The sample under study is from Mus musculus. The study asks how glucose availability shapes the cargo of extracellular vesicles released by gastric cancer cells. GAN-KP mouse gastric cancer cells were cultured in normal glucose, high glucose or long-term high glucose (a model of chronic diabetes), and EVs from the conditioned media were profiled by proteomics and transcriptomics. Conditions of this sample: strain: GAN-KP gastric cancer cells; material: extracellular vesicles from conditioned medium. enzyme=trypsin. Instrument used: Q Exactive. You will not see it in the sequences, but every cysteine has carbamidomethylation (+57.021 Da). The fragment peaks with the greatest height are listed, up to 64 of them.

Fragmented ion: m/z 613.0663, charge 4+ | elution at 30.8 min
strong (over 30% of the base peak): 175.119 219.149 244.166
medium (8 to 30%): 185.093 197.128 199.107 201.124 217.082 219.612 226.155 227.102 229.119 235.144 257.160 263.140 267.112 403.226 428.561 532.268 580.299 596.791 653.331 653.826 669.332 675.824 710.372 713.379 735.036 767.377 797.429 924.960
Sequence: FVPEKSDIDLLEEHKHELDR (firm)
Chemical formula: C108H169N29O36
Calculated mass: 2448.2285 Da
Precursor error: +3.1 ppm
Organism: Mus musculus
Residues whose order the peaks leave open: F1-V2, P3-K5, S6-I8, D9-L10, E12-H14, L18-D19
Assignments: y1 (175.119); internal-VP (197.128); internal-PE-CO (199.107); internal-DI-CO (201.124); a2 (219.149); internal-PE (227.102); internal-DI (229.119); y3 (403.226); y4 (532.268); y9^2 (596.791); y10^2 (653.331); y10^2 iso1 (653.826); y5 (669.332); y18^3 (735.036); y12^2 (767.377); y6 (797.429); y15^2 (924.960)